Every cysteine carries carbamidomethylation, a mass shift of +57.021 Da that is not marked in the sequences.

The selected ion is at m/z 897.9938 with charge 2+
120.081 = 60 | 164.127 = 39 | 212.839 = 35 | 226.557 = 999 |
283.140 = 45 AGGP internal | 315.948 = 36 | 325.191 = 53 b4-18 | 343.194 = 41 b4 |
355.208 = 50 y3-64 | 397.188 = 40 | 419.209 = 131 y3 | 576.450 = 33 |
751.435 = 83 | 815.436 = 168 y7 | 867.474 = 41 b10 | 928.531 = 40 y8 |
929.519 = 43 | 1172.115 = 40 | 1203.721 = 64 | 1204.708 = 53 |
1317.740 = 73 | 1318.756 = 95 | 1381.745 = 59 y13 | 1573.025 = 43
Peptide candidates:
1. AAISAGGPIELPSLVPM[Oxidation]R - fairly high, 90%
Cleavages seen: 5 of 17
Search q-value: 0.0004
Protein match: AMP-dependent synthetase/ligase domain-containing protein (FOMPIDRAFT_1023925, S8FPD4)
Location: 429-446
Precursor neutral mass: 1793.973 Da
Residues whose order the peaks leave open: A1-S4, G6-E10, P12-V15, P16-R18

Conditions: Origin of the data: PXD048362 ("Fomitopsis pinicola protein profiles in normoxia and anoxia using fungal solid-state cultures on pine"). Sample from Fomitopsis pinicola. The digest was prepared with trypsin. The peptides were measured on Orbitrap Exploris 480.